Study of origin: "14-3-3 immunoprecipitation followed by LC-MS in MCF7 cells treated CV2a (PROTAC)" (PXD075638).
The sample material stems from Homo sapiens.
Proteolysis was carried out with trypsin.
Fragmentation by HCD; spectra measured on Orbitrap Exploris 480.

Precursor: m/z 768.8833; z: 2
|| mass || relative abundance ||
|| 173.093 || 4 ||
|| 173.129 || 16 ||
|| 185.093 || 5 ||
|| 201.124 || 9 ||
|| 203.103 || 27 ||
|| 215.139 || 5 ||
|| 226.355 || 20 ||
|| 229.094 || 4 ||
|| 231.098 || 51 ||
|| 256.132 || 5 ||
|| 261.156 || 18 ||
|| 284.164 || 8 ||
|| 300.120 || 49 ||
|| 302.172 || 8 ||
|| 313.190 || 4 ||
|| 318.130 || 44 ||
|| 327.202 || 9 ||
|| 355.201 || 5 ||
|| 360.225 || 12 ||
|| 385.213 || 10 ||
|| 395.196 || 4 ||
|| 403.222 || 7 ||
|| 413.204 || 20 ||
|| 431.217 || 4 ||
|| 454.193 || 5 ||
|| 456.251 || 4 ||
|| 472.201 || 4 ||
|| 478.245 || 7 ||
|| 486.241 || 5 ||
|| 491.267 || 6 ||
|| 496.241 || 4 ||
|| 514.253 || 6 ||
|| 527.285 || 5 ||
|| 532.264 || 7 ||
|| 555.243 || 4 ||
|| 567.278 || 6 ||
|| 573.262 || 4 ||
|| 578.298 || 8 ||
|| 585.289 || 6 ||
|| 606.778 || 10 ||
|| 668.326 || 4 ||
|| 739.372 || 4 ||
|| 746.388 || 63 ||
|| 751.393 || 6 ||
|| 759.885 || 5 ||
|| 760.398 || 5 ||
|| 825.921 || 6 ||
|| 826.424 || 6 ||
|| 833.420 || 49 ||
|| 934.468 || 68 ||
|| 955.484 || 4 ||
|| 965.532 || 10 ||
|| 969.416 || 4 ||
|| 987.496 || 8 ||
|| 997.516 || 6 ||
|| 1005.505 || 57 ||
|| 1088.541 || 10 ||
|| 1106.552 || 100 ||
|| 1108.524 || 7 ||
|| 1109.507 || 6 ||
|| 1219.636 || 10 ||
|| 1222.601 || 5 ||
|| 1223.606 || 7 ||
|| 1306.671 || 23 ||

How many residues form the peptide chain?
16 amino acid residues.

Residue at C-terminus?
Lysine (K).

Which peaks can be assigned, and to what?
1106.552 y12 | 934.468 y10 | 746.388 y8 | 1005.505 y11 | 231.098 b2 | 300.120 b3-18 | 833.420 y9 | 318.130 b3 | 203.103 a2 | 1306.671 y14 | 413.204 b4-18 | 261.156 y3 | 173.129 internal SI-28 | 360.225 y4 | 1088.541 y12-18 | 1219.636 y13 | 201.124 internal SI | 578.298 y6 | 302.172 internal SIT | 987.496 y11-18 | 403.222 a4 | 532.264 b5 | 491.267 y5 | 514.253 b5-18 | 585.289 b6-18 | 215.139 internal IT | 486.241 internal PASMV | 185.093 internal SP | 759.885 precursor-18^2 | 173.093 internal TA | 431.217 b4

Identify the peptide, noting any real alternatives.
TESITATSPASMVGGK
Certainty: 99%

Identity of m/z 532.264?
The annotation at m/z 532.264 is b5, which stands for the first 5 residues (TESIT), charge 1+.

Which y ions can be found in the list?
y3, y4, y5, y6, y8, y9, y10, y11, y12, y13 and y14.

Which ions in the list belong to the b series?
b2, b3, b4 and b5.

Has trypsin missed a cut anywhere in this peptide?
Zero missed sites.